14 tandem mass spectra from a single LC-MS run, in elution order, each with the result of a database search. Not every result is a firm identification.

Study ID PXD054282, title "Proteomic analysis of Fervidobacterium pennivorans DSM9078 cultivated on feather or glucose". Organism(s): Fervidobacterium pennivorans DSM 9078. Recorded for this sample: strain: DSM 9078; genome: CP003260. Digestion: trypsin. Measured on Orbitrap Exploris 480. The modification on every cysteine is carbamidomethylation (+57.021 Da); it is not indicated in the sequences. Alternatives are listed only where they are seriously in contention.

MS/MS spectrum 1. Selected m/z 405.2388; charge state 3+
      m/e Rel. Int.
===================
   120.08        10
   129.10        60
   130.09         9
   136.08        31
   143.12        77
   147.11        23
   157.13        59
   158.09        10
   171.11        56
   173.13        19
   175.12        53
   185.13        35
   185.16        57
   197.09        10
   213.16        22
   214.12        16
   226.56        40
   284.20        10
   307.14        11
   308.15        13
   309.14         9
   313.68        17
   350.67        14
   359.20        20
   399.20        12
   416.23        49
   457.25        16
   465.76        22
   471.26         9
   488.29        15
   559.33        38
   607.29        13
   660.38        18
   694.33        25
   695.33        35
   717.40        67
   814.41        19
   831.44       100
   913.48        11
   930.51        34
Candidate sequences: {"VAIVNGTANAKR": 0.99}
Fragment ions: 831.44 [y8+]; 143.12 [a2+]; 717.40 [y7+]; 157.13 [internal-AI-CO]; 185.16 [internal-IV-CO]; 171.11 [b2+]; 175.12 [y1+]; 416.23 [y8++]; 559.33 [y5+]; 185.13 [internal-AI]; 930.51 [y9+]; 465.76 [y9++]; 213.16 [internal-IV]; 359.20 [y7++]; 814.41 [y8-NH3+]; 660.38 [y6+]; 457.25 [y9-NH3++]; 214.12 [internal-VN]; 488.29 [y4+]; 913.48 [y9-NH3+]; 284.20 [b3+]; 158.09 [y1-NH3+]; 471.26 [y4-NH3+]

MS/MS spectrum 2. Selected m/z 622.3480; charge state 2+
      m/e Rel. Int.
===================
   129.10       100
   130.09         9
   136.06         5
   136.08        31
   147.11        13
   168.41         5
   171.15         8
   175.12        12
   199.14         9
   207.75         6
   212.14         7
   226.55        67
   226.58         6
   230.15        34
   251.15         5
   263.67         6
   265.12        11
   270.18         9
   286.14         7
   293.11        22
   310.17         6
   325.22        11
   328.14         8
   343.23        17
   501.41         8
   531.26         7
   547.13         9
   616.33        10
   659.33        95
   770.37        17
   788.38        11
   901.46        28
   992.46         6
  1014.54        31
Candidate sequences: {"TKLLEPGETQK": 0.99}
Fragment ions: 129.10 [y1-H2O+]; 659.33 [y6+]; 230.15 [b2+]; 1014.54 [y9+]; 901.46 [y8+]; 343.23 [b3+]; 770.37 [y7-H2O+]; 147.11 [y1+]; 788.38 [y7+]; 325.22 [b3-H2O+]; 130.09 [y1-NH3+]; 212.14 [b2-H2O+]

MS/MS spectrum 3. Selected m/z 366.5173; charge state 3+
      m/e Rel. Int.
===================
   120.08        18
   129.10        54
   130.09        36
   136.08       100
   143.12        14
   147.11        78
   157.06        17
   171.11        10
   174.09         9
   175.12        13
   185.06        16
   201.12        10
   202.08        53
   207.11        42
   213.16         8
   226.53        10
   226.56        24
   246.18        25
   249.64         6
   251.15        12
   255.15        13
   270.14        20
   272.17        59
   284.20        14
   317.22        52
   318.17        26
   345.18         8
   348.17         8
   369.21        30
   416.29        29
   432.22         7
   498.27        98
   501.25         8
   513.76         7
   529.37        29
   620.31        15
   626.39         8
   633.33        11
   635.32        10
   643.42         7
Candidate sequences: {"AYDLHPEPR": 0.99}
Fragment ions: 136.08 [Y immonium]; 498.27 [y4+]; 272.17 [y2+]; 207.11 [a2+]; 318.17 [y5++]; 255.15 [y2-NH3+]; 175.12 [y1+]; 635.32 [y5+]; 432.22 [y7++]; 513.76 [y8++]; 249.64 [y4++]
Probably mixed in: SNLVAVK (2+, m/z 365.73): 147.11 [y1+]; 202.08 [b2+]; 246.18 [y2+]; 317.22 [y3+]; 416.29 [y4+]; 529.37 [y5+]; 643.42 [y6+]

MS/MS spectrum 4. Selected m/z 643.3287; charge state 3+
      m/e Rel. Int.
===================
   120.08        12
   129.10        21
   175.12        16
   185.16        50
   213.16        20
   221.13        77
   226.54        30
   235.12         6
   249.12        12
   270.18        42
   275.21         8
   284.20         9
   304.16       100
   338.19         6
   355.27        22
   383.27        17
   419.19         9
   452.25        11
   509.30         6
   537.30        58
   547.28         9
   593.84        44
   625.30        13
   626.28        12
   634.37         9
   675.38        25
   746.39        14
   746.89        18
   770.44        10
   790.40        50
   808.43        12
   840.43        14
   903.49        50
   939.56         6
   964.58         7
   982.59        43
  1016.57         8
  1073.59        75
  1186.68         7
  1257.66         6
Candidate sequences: {"TFSTPHGM(ox)GGPGSGPIGVKK": 0.90}
Fragment ions: 221.13 [a2+]; 129.10 [y1-H2O+]; 746.89 [y16++ iso1]; 840.43 [y18++]; 746.39 [y16++]; 120.08 [F immonium]; 249.12 [b2+]; 808.43 [y18-CH4SO++]; 419.19 [b4-H2O+]; 275.21 [y2+]; 939.56 [y10+]; 1257.66 [y14+]

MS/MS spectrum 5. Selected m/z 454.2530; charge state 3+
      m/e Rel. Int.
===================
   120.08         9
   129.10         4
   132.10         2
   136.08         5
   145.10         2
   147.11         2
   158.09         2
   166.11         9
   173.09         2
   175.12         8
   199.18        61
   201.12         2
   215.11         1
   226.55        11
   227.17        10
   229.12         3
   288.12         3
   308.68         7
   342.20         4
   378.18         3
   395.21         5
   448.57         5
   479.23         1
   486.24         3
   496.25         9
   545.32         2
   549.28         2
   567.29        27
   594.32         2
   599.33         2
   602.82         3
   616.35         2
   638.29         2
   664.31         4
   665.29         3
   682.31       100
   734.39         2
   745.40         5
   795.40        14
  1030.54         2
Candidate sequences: {"RQIFAELGDRR": 0.99}
Fragment ions: 166.11 [y2++]; 120.08 [F immonium]; 175.12 [y1+]; 308.68 [b5++]; 745.40 [b6+]; 448.57 [prec-NH3+++]; 486.24 [y4-NH3+]; 602.82 [y10++]; 616.35 [b5+]; 158.09 [y1-NH3+]; 1030.54 [b9+]; 594.32 [y10-NH3++]; 599.33 [b5-NH3+]; 545.32 [b4+]; 215.11 [y3-NH3++]
Probably mixed in: LIDATYGR (2+, m/z 454.75): 227.17 [b2+]; 342.20 [b3+]; 395.21 [y3+]; 496.25 [y4+]; 567.29 [y5+]; 682.31 [y6+]; 795.40 [y7+]

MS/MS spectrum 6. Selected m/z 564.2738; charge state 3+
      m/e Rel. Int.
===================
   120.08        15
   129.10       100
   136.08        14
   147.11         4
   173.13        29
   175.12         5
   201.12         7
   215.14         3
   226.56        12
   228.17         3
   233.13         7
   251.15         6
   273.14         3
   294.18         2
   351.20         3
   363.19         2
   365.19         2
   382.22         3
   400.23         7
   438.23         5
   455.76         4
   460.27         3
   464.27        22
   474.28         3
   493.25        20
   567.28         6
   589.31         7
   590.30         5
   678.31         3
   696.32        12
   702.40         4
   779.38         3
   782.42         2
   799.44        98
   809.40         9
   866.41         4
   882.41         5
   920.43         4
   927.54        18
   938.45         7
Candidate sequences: {"LHNQPYEIEESGFK": 0.99}
Fragment ions: 129.10 [y1-H2O+]; 493.25 [b4+]; 120.08 [F immonium]; 136.08 [Y immonium]; 696.32 [y6+]; 809.40 [y7+]; 938.45 [y8+]; 251.15 [b2+]; 567.28 [y5+]; 438.23 [y4+]; 590.30 [b5+]; 882.41 [b7+]; 147.11 [y1+]; 920.43 [y8-H2O+]; 351.20 [y3+]; 678.31 [y6-H2O+]; 365.19 [b3+]; 294.18 [y2+]

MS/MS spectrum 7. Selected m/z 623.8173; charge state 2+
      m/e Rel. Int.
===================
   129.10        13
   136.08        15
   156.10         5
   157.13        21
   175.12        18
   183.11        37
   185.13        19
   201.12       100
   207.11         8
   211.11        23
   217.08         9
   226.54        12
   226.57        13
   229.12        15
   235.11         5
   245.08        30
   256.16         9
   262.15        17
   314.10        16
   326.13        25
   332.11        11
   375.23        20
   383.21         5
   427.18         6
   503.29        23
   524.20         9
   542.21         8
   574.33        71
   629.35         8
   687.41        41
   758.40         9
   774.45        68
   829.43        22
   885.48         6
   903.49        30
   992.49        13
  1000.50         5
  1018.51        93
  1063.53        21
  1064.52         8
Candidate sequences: {"EVDESLAQLSR": 0.99}
Fragment ions: 201.12 [a2+]; 1018.51 [y9+]; 574.33 [y5+]; 774.45 [y7+]; 687.41 [y6+]; 903.49 [y8+]; 245.08 [internal-DE]; 326.13 [b3-H2O+]; 503.29 [y4+]; 211.11 [b2-H2O+]; 157.13 [internal-LA-CO]; 375.23 [y3+]; 185.13 [internal-LA]; 175.12 [y1+]; 262.15 [y2+]; 314.10 [internal-DES-H2O]; 229.12 [b2+]; 332.11 [internal-DES]; 217.08 [internal-ES]; 542.21 [b5-H2O+]; 885.48 [y8-H2O+]; 1000.50 [y9-H2O+]

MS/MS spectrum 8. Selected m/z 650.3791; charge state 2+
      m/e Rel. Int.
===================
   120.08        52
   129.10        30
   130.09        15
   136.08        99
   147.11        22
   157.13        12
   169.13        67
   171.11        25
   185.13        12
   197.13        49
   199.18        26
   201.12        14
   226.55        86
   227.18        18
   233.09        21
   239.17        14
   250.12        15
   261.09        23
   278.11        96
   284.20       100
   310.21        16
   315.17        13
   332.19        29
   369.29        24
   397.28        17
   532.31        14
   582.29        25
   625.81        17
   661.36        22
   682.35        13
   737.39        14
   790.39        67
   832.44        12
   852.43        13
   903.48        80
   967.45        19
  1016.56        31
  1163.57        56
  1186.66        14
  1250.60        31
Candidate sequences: {"LGLLIEETVNAK": 0.99}
Fragment ions: 284.20 [b3+]; 903.48 [y8+]; 790.39 [y7+]; 1016.56 [y9+]; 129.10 [y1-H2O+]; 332.19 [y3+]; 171.11 [b2+]; 369.29 [a4+]; 661.36 [y6+]; 147.11 [y1+]; 397.28 [b4+]; 130.09 [y1-NH3+]; 201.12 [y2-NH3+]; 532.31 [y5+]; 315.17 [y3-NH3+]
Probably mixed in: YNLPVLSPVDDEGRFTK (3+, m/z 650.67): 278.11 [b2+]; 737.39 [y6+]; 852.43 [y7+]; 967.45 [y8+]; 1163.57 [y10+]; 1250.60 [y11+]

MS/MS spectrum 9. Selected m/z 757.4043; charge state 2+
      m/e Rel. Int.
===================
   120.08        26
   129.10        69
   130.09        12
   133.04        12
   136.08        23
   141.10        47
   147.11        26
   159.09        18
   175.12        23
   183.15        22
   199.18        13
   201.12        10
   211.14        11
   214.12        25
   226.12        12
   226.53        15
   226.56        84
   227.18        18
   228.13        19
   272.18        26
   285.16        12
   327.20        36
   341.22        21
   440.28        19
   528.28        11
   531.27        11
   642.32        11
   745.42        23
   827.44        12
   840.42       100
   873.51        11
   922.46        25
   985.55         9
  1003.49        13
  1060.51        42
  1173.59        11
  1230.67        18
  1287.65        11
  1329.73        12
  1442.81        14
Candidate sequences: {"LLNLGYPGGPEIDR": 0.90}
Fragment ions: 840.42 [y8+]; 1060.51 [y10+]; 175.12 [y1+]; 136.08 [Y immonium]; 341.22 [b3+]; 227.18 [b2+]; 199.18 [a2+]; 1003.49 [y9+]; 285.16 [internal-NLG]; 1287.65 [y12+]; 1173.59 [y11+]
Probably mixed in: IWDANKVIVEDLKNNGSLIK (3+, m/z 757.09): 147.11 [y1+]; 745.42 [y7+]; 827.44 [b7+]; 1230.67 [y11+]; 1329.73 [y12+]

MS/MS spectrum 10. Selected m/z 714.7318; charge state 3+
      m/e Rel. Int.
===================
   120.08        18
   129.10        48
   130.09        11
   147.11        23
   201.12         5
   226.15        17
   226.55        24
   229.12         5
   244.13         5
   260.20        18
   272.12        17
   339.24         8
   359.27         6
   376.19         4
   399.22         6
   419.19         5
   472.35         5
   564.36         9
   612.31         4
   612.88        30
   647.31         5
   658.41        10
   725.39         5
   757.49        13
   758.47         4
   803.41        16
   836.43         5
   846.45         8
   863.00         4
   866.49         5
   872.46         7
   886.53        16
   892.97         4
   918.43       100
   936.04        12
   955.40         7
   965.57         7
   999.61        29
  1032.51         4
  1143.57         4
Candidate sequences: {"DGVFLDRDPKLEVGELVLK": 0.99}
Fragment ions: 918.43 [b8+]; 129.10 [y1-H2O+]; 612.88 [y11++]; 999.61 [y9+]; 147.11 [y1+]; 260.20 [y2+]; 120.08 [F immonium]; 272.12 [b3+]; 226.15 [internal-PK]; 886.53 [y8+]; 803.41 [b7+]; 757.49 [y7+]; 936.04 [y16++]; 130.09 [y1-NH3+]; 658.41 [y6+]; 564.36 [y10++]; 339.24 [internal-PKL]; 399.22 [internal-LEVG]; 359.27 [y3+]; 201.12 [internal-LD-CO]; 229.12 [internal-LD]; 419.19 [b4+]; 244.13 [a3+]; 472.35 [y4+]; 1143.57 [b10+]; 376.19 [internal-FLD]

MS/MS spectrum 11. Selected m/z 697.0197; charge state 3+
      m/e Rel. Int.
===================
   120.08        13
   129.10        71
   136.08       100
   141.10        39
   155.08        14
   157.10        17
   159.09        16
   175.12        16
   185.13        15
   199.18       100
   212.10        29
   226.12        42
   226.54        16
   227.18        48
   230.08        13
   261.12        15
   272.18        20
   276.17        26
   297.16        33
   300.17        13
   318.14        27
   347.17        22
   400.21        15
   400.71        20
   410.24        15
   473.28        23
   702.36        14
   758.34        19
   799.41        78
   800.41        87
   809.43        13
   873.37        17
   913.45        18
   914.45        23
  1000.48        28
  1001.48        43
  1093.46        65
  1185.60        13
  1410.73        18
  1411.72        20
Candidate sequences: {"GVNDSPYIMM(ox)ELVHQLVK": 0.35, "GVNDSPYIM(ox)MELVHQLVK": 0.25, "something else": 0.40}
The fragments leave the site open.
Fragment ions under the best match: 136.08 [Y immonium]; 800.41 [y13-NH3++]; 129.10 [a2+]; 913.45 [b16-H2O++]; 157.10 [b2+]

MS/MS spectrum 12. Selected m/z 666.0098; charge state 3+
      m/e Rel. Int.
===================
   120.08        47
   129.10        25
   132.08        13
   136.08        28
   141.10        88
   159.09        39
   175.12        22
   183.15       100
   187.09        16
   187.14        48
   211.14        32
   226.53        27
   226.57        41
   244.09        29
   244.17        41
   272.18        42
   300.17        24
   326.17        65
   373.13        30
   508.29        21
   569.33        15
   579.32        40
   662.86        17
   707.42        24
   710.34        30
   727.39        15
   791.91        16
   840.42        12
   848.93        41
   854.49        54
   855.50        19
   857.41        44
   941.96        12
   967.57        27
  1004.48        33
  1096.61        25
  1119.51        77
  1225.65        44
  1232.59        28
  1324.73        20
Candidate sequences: {"IWNEEVEEIFKGYALR": 0.99}
Fragment ions: 854.49 [y7+]; 120.08 [F immonium]; 1225.65 [y10+]; 272.18 [a2+]; 848.93 [y14++]; 579.32 [y5+]; 159.09 [W immonium]; 373.13 [internal-NEE]; 244.09 [internal-NE]; 136.08 [Y immonium]; 967.57 [y8+]; 1096.61 [y9+]; 300.17 [b2+]; 707.42 [y6+]; 175.12 [y1+]; 1324.73 [y11+]; 662.86 [y11++]; 791.91 [y13++]; 727.39 [y12++]; 840.42 [y14-NH3++]; 941.96 [y15++]

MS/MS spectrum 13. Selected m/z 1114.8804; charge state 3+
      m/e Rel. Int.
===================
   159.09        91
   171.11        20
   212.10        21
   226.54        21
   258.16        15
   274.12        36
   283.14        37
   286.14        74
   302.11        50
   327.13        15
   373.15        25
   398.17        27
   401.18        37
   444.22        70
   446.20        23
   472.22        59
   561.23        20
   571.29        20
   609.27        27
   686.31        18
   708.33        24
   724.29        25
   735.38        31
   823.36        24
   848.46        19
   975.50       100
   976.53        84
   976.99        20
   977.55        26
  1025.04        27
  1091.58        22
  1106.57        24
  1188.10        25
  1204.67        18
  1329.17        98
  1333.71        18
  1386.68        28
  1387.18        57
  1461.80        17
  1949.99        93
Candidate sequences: {"VADWVDPNAYYVPDFEKEIDKIFAENVR": 0.99}
Fragment ions: 975.50 [y16++]; 1329.17 [y22++]; 1949.99 [y16+]; 159.09 [W immonium]; 286.14 [b3+]; 444.22 [a4+]; 472.22 [b4+]; 1387.18 [y23++ iso1]; 302.11 [internal-DW]; 401.18 [internal-DWV]; 283.14 [internal-PNA]; 274.12 [internal-DW-CO]; 735.38 [y6+]; 1386.68 [y23++]; 1025.04 [y17++]; 398.17 [internal-AYY]; 609.27 [internal-PNAYY]; 1188.10 [y19++]; 373.15 [internal-ADW]; 1106.57 [y18++]; 708.33 [internal-PNAYYV]; 446.20 [internal-PNAY]; 1091.58 [y9+]; 212.10 [internal-PN]; 171.11 [b2+]; 571.29 [b5+]; 848.46 [y7+]; 686.31 [b6+]; 1204.67 [y10+]; 1333.71 [y11+]; 1461.80 [y12+]; 327.13 [internal-YY]

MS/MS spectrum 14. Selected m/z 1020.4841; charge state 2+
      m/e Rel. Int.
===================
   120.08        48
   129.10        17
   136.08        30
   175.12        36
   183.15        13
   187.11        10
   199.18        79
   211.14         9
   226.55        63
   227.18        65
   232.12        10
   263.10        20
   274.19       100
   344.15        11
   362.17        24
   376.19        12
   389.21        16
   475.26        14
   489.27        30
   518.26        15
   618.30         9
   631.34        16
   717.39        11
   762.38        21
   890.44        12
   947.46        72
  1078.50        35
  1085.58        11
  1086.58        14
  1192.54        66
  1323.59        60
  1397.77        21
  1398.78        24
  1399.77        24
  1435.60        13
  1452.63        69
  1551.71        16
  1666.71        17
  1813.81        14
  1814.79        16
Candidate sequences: {"LIFDVEMNMGQMLEDVR": 0.99}
Fragment ions: 274.19 [y2+]; 199.18 [a2+]; 947.46 [y8+]; 1452.63 [y12+]; 1192.54 [y10+]; 227.18 [b2+]; 1323.59 [y11+]; 120.08 [F immonium]; 175.12 [y1+]; 1078.50 [y9+]; 489.27 [b4+]; 362.17 [internal-FDV]; 762.38 [y6+]; 263.10 [internal-FD]; 1666.71 [y14+]; 1551.71 [y13+]; 389.21 [y3+]; 631.34 [y5+]; 518.26 [y4+]; 1813.81 [y15+]; 475.26 [internal-IFDV]; 1435.60 [y12-NH3+]; 376.19 [internal-IFD]; 890.44 [y7+]; 344.15 [internal-DVE]; 717.39 [b6+]